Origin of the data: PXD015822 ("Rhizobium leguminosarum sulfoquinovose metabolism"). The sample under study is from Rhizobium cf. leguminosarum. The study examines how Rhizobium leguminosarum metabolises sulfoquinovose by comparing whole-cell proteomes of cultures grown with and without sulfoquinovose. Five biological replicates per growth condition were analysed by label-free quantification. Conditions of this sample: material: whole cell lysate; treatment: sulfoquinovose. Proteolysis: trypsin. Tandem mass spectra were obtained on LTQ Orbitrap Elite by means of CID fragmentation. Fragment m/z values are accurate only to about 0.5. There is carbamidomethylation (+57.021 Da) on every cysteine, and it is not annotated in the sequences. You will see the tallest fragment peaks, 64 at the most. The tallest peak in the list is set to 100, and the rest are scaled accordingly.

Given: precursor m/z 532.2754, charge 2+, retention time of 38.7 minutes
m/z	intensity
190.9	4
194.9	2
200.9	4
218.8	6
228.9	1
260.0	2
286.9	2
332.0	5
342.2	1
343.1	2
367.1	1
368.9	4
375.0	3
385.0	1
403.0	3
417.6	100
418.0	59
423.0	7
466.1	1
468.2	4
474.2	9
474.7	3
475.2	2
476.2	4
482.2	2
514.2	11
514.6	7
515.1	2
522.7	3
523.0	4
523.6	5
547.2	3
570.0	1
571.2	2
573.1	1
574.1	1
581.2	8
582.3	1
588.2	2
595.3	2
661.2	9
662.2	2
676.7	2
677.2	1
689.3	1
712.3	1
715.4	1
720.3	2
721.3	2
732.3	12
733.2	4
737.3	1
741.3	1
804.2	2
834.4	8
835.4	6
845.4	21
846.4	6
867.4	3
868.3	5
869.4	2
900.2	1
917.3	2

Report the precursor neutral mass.
The expression (m/z − 1.00728) × 2 evaluates to 1062.536 Da.

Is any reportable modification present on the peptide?
No.

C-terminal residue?
K, that is, lysine.

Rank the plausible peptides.
1. SMLANATDIK	almost certain, 99%

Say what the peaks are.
{"200.9": "b2-H2O", "218.8": "b2", "260.0": "y2", "332.0": "b3", "403.0": "b4", "476.2": "y4", "547.2": "y5", "661.2": "y6", "662.2": "y6 13C", "732.3": "y7", "733.2": "y7 13C", "845.4": "y8", "846.4": "y8 13C"}

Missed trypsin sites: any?
No, none.

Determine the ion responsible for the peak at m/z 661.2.
m/z: 661.2 | Ion: y6 | Description: the last 6 residues (NATDIK), charge 1+

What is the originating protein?
Carbamoyl phosphate synthase large chain (carB, A0A154IBE9, Rhizobium leguminosarum), residues 146 to 155 (not unique: other genes encoding it, 1).

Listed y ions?
y2, y4, y5, y6, y7 and y8.